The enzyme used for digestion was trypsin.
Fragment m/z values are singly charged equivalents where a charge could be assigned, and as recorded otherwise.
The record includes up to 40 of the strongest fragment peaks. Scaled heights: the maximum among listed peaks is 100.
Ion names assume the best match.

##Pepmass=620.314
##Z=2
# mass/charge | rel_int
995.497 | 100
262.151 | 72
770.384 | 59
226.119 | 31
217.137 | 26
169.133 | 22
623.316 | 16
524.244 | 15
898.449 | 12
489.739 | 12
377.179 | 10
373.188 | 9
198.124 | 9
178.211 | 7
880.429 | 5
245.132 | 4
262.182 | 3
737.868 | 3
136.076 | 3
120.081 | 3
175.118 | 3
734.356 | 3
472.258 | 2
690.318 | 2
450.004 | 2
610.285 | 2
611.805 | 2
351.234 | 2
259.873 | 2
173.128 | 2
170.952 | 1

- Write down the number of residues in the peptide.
  It has 10 residues.

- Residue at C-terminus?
  Arginine, symbol R.

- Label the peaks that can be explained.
  y1 = 175.118; y2 = 262.151; y3 = 377.179; y4 = 524.244; y5 = 623.316; y6 = 770.384; y7 = 898.449; y8 = 995.497; b2 = 245.132; y7-H2O = 880.429; y8-NH3 2+ = 489.739; a2 = 217.137; parent-NH3 2+ = 611.805; internal PQ-CO = 198.124; internal PQ = 226.119; internal PQF = 373.188; internal PQFV = 472.258; internal PQFVFN(deam) = 734.356; imm(F) = 120.081

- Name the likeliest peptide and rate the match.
  IMPQFVFN(deam)SR 99%

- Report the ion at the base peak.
  What appears at m/z 995.497 is y8, namely the last 8 residues (PQFVFNSR), charge 1+.

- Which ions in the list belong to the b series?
  b2.

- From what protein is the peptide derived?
  Eukaryotic translation initiation factor 5B (LOC113507680, A0A7E5X1N7, Trichoplusia ni), residues 1063 to 1072.